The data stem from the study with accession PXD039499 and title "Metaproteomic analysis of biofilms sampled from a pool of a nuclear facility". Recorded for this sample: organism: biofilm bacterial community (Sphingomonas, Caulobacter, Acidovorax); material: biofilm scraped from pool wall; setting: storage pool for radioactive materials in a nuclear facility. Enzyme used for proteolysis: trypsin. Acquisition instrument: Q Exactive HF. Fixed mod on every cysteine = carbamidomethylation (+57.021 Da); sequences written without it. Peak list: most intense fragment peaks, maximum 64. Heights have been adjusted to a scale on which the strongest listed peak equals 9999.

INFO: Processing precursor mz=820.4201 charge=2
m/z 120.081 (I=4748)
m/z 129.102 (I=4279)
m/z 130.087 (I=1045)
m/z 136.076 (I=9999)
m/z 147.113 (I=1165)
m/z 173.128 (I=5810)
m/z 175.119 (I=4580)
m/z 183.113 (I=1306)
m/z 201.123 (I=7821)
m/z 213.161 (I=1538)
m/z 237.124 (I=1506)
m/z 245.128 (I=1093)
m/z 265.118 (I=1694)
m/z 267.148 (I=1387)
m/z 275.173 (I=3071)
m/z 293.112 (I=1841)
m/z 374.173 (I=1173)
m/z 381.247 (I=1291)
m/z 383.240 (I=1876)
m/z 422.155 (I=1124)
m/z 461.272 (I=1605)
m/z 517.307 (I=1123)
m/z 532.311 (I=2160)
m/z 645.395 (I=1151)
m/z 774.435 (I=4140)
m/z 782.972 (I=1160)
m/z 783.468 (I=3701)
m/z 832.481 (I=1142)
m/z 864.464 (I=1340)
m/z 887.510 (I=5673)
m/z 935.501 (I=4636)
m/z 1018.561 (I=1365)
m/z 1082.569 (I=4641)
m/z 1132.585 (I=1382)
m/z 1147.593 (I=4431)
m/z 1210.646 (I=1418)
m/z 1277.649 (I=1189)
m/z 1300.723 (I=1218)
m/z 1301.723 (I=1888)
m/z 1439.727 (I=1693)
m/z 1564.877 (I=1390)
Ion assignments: 147.113 [y1]; 275.173 [y3]; 461.272 [y5]; 532.311 [y6]; 645.395 [y7]; 774.435 [y8]; 887.510 [y9]; 1018.561 [y10]; 1147.593 [y11]; 1439.727 [y13]; 201.123 [b2]; 129.102 [y1-H2O]; 130.087 [y1-NH3]; 183.113 [b2-H2O]; 173.128 [a2]; 237.124 [int. TY-CO]; 265.118 [int. TY]; 293.112 [int. YE]; 374.173 [int. EML]; 422.155 [int. YEE]; 136.076 [imm(Y)]
Potential peptides:
1. VTYEEMLELASVGAK (firm, 99%)
Modified residues: none
Elemental formula: C72H118N16O25S
Calculated monoisotopic mass: 1638.8175 Da
Precursor mass error: +5.0 ppm
Stretches of unproven order: V1-T2, Y3-E4, S11-V12, G13-A14